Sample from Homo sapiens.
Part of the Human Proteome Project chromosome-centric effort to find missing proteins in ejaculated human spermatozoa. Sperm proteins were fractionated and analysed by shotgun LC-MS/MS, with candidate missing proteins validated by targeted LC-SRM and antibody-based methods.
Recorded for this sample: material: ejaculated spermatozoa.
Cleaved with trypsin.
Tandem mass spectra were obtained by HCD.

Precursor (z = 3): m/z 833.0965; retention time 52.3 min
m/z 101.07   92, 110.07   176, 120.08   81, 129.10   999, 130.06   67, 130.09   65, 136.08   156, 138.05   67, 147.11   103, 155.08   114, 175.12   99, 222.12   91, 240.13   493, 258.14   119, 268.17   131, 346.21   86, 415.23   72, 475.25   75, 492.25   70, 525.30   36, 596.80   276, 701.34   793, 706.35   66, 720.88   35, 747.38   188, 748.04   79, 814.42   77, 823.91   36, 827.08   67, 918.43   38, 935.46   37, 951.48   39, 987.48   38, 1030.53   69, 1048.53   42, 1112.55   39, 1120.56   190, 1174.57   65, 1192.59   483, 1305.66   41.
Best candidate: EKPGIFYQQTLPGSHIPEEAQK (90%)
PTMs: none | Calculated monoisotopic mass: 2496.2649 Da | Share of listed intensity explained: 84% | Backbone bonds with an ion: 9 of 21 | From protein: Centrosome-associated protein ALMS1 (ALMS1, Q8TCU4) | Location: 1196-1217 | Stretches of unproven order: E1-K2, P3-I5, F6-T10, L11-S14, P17-E18, A20-Q21
Peak assignments:
147.11: y1
346.21: y3
475.25: y4
701.34: y6
814.42: y7
951.48: y8
1120.56: y20++
258.14: b2
525.30: b5
1192.59: b10
596.80: b10++
129.10: y1-H2O
130.09: y1-NH3
240.13: b2-H2O
1174.57: b10-H2O
827.08: parent-H2O+++
155.08: PG internal
268.17: PGI internal
415.23: PGIF internal
492.25: PGSHI internal
706.35: PGIFYQ internal
101.07: Imm-Q
110.07: Imm-H
120.08: Imm-F
136.08: Imm-Y